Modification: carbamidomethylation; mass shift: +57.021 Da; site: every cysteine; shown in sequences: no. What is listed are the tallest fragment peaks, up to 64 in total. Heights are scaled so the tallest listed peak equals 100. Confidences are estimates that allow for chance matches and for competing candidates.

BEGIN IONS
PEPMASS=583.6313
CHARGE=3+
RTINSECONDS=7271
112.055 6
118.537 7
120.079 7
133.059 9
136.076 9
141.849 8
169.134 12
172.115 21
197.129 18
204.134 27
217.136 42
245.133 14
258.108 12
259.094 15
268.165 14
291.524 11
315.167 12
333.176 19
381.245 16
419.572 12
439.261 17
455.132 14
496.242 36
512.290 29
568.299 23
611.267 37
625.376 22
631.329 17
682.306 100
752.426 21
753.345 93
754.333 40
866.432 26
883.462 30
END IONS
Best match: MIAPVLEELAADYEGK, 99%
Mods: none; Monoisotopic mass: 1747.8702 Da; Precursor mass error: +1.0 ppm; Intensity explained: 74%; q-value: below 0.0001
Peak annotations: y2+ at 204.13, y3+ at 333.18, y4+ at 496.24, y5+ at 611.27, y6+ at 682.31, y7+ at 753.35, y8+ at 866.43, b2+ at 245.13, b5+ at 512.29, b6+ at 625.38, b8+ at 883.46, y3-H2O+ at 315.17, a2+ at 217.14, PV-CO internal at 169.13, PV internal at 197.13, AAD internal at 258.11, EE internal at 259.09, APV internal at 268.17, PVLEE internal at 568.30, Imm-Y at 136.08

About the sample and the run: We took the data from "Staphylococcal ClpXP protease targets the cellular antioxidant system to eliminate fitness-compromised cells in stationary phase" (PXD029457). Sample origin: Staphylococcus aureus. Proteolytic enzyme: trypsin. What were the spectra measured on? Orbitrap Fusion Lumos.